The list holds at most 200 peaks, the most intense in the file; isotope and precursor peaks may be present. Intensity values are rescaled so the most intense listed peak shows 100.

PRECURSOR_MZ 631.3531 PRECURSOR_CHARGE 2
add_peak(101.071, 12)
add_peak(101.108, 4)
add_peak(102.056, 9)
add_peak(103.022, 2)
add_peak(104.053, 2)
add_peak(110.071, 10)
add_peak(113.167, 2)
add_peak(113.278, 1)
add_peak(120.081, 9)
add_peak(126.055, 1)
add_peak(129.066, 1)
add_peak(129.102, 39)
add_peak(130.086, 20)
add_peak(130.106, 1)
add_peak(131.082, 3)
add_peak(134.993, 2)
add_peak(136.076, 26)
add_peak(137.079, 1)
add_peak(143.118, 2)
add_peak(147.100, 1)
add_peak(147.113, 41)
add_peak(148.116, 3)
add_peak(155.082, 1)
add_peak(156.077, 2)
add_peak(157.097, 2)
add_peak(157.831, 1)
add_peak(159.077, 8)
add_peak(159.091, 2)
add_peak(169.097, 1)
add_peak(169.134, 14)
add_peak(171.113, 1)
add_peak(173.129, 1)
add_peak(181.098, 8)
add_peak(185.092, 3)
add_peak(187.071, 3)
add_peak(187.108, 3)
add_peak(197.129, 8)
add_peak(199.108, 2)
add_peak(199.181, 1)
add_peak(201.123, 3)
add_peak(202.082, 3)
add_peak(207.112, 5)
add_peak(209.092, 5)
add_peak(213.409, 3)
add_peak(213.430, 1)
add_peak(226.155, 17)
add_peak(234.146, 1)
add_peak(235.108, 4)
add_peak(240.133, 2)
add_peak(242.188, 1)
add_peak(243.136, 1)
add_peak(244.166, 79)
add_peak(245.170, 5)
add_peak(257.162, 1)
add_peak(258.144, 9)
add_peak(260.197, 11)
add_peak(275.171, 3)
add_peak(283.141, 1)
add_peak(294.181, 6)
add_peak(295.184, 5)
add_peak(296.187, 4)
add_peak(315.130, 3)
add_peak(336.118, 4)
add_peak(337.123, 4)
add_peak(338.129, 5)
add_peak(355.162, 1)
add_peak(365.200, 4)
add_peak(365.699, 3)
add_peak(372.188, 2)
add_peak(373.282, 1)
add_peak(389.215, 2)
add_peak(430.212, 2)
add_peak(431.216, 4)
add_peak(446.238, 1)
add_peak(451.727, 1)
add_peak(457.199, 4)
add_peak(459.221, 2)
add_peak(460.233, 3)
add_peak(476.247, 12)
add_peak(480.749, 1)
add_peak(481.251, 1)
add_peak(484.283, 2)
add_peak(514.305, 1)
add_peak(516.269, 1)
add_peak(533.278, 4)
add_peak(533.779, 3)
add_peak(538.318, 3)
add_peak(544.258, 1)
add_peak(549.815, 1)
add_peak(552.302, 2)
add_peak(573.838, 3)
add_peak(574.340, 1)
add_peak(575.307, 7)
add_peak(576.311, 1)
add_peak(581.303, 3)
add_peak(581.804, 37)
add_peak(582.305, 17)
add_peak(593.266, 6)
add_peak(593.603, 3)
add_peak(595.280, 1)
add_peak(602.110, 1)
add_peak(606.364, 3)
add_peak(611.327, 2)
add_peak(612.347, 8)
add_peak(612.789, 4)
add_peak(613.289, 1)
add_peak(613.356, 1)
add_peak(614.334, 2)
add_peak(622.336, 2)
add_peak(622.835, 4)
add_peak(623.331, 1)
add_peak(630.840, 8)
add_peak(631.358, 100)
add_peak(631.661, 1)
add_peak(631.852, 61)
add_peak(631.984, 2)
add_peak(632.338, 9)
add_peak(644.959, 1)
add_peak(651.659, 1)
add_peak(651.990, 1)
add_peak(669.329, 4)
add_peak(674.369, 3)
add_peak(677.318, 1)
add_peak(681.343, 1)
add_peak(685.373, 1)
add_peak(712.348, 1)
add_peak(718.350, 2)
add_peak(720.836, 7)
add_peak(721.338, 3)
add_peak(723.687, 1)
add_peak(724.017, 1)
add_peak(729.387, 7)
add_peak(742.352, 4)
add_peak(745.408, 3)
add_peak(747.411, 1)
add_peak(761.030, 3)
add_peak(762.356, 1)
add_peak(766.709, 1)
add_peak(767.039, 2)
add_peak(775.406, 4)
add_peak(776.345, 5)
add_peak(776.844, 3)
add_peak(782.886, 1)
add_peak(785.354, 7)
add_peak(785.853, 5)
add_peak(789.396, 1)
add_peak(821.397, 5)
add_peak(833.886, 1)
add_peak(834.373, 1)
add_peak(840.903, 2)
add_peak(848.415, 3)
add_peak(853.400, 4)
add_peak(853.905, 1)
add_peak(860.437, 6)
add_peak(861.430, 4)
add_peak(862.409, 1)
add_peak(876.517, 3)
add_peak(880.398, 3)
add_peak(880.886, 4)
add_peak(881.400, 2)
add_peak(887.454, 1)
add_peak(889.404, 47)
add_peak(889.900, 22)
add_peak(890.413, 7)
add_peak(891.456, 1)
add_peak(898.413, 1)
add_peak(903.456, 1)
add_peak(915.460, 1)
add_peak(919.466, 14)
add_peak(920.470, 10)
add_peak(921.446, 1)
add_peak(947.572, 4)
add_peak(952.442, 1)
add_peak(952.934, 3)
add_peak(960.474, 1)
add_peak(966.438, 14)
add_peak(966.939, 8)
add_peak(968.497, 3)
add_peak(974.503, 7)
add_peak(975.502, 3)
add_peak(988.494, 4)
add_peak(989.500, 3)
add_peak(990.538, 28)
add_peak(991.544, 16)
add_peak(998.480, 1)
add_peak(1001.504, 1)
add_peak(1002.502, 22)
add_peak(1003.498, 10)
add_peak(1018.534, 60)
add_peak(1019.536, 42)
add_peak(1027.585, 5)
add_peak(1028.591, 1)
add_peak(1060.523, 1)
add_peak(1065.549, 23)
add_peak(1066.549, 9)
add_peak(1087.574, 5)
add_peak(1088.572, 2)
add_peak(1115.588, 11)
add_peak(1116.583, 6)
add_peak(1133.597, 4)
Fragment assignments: 147.113 -> y1; 260.197 -> y2; 373.282 -> y3; 947.572 -> y8; 538.318 -> y9++; 573.838 -> y10++; 187.071 -> b2; 315.130 -> b3; 457.199 -> b5; 742.352 -> b7; 889.404 -> b8; 1002.502 -> b9; 1115.588 -> b10; 129.102 -> y1-H2O; 130.086 -> y1-NH3; 242.188 -> y2-H2O; 159.077 -> a2; 974.503 -> a9; 622.336 -> precursor-H2O++; 622.835 -> precursor-NH3++; 101.071 -> imm Q; 101.108 -> imm K; 102.056 -> imm E; 120.081 -> imm F; 130.106 -> y1-H2O isotope; 148.116 -> y1 isotope; 574.340 -> y10++ isotope; 623.331 -> precursor-NH3++ isotope; 890.413 -> b8 isotope; 975.502 -> a9 isotope; 1003.498 -> b9 isotope; 1116.583 -> b10 isotope
Possible sequences:
  DAQAAREFILK 99%
Mods: none | Chemical formula: C56H92N16O17 | Theoretical neutral mass: 1260.6826 Da | Matched intensity: 23%

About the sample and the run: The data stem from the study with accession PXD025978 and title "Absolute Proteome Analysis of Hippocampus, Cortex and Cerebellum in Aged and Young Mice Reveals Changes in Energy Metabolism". Species: Mus musculus. Brain regions lysed in SDS; MED FASP digestion with LysC then trypsin without cysteine alkylation; LC-MS/MS on Q Exactive HF; MaxQuant analysis with total protein approach quantification. Proteins were proteolysed with trypsin. Note that the data were acquired on Q Exactive HF with HCD fragmentation.